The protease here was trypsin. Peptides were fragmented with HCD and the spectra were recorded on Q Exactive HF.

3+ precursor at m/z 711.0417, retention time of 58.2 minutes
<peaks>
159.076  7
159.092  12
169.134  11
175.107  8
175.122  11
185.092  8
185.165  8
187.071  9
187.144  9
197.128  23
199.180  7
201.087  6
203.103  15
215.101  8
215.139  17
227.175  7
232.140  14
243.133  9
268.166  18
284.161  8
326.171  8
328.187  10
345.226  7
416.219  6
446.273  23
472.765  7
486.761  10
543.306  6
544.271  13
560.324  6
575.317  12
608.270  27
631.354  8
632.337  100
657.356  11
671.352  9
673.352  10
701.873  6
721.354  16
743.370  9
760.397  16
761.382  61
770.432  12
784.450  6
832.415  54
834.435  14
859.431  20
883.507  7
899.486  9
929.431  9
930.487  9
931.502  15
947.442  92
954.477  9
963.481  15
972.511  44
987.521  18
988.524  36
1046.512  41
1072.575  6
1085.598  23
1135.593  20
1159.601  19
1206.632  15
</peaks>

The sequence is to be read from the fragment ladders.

For precursor m/z 711.0417 and charge 3+: neutral mass 2130.103 Da.

Series: y; read from: C-terminus; start: water plus a proton (19.018):
y2 232.140: +213.122 = perhaps G + R, or N + V (order unknown)
y3 345.226: +113.086 = L/I
y4 446.273: +101.047 = T
y5 575.317: +129.044 = E
y6 632.337: +57.020 = G
y7 761.382: +129.045 = E
y8 832.415: +71.033 = A
y9 947.442: +115.027 = D
y10 1046.512: +99.070 = V
y11 1159.601: +113.089 = L/I
MH+ - last y ion: 971.51 = a gap that this step does not resolve

b ions read from the N-terminal end; the starting point is a proton (1.007):
b2 203.103: +202.096 = perhaps A + M, or C + V, or T + T (order unknown)
b(n) 673.352: +470.249 = a gap that this step does not resolve
b(n) 859.431: +186.079 = W
b(n) 972.511: +113.080 = L/I
b(n) 1085.598: +113.087 = L/I

Result: <202.096><470.249>WLLVDAEGETL<213.122>, incomplete where a mass is shown. L is written for L/I.

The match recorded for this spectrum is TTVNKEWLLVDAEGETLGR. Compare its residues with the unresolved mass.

- TT: calculated 202.095, observed 202.096
- VNKE: calculated 470.249, observed 470.249
- GR: calculated 213.123, observed 213.122
Its calculated mass is 2130.096 Da, and the precursor gives 2130.103.

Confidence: firm
Interpreted peaks: 232.140 [y2], 345.226 [y3], 446.273 [y4], 575.317 [y5], 632.337 [y6], 761.382 [y7], 832.415 [y8], 947.442 [y9], 1046.512 [y10], 1159.601 [y11], 203.103 [b2], 673.352 [b6], 859.431 [b7], 972.511 [b8], 486.761 [b8(2+)], 1085.598 [b9], 543.306 [b9(2+)], 743.370 [y7-H2O], 929.431 [y9-H2O], 185.092 [b2-H2O], 284.161 [b3-H2O], 175.107 [a2], 159.076 [internal DA-CO], 187.071 [internal DA], 187.144 [internal TL-CO], 197.128 [internal TL-H2O], 199.180 [internal LL-CO], 201.087 [internal AE], 215.101 [internal VD], 215.139 [internal TL], 227.175 [internal LL], 328.187 [internal LVD], 159.092 [imm(W)]
Likely interfering peptide: IETGIANTGDPVEIIGM[+15.9949]GAEK (3+), giving 243.133 [b2], 608.270 [y6], 721.354 [y7], 834.435 [y8], 963.481 [y9]